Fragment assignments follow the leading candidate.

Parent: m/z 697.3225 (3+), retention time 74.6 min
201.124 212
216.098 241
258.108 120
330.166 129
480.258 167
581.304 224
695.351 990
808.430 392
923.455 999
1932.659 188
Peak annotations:
- y8, 923.455
- y6, 695.351
- y7, 808.430
- b2, 216.098
- y5, 581.304
- y4, 480.258
- TLD internal, 330.166
- QE internal, 258.108
Best candidate: SQEQMDSFTLDINTAYAR - 90%
Elemental formula: C88H136N24O33S
Precursor mass error: +1.6 ppm
Explained intensity: 89%
Backbone bonds with an ion: 6 of 17
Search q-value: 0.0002
Taxon: Mus musculus
Stretches of unproven order: S1-Q2, E3-L10, A15-R18

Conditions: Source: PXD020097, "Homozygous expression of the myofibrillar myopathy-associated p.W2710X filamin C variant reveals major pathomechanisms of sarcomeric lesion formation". Sample: Mus musculus. Sample details: material: soleus muscle fiber sarcoplasm, laser-microdissected; extract: tryptic digest. For digestion, trypsin was used. Instrument used: Q Exactive.